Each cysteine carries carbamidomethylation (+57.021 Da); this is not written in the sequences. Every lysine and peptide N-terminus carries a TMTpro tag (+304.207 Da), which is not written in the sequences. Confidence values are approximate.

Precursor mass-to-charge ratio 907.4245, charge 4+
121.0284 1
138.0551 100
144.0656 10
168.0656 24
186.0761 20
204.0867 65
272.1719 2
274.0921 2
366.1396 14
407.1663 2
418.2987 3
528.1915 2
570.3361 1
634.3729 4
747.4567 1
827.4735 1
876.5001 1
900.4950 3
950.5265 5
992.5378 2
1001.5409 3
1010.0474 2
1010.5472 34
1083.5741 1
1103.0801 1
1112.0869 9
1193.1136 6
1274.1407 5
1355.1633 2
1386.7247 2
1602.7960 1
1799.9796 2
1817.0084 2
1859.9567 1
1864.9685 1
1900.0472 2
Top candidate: ITDIEN(HexNAc5Hex4Fuc1)GSLANIPR [very likely]
Molecular formula: C142[13C]7H249N25[15N]2O75; Precursor mass error: +0.4 ppm; Protein: Asporin (ASPN, Q9BXN1); Organism: Homo sapiens; Stretches of unproven order: T2-D3, G7-L9, A10-I12, P13-R14
Assigned peaks:
272.1719 → y_2
570.3361 → y_5
827.4735 → y_8
418.2987 → b_1
634.3729 → b_3
747.4567 → b_4
876.5001 → b_5
138.0551 → ox HexNAc fragment
144.0656 → ox HexNAc fragment
168.0656 → ox HexNAc-2H2O
186.0761 → ox HexNAc-H2O
204.0867 → ox HexNAc
366.1396 → ox HexHexNAc
528.1915 → ox Hex2HexNAc
1010.5472 → Y1++
1083.5741 → Y1+Fuc++
1112.0869 → Y2++
1193.1136 → Y3++
1274.1407 → Y4++
1355.1633 → Y5++
1817.0084 → Y0

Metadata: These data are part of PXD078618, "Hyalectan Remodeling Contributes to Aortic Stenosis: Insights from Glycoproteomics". The sample originates from Homo sapiens. Sample conditions: material: aortic valve leaflet; extract: guanidine HCl extract, glycopeptide enriched (HILIC-Z); multiplexed groups: control valve, noncalcified and calcified regions of diseased valve, pooled reference. Peptides were generated by digestion with trypsin. Spectra were recorded on Orbitrap Ascend using HCD fragmentation.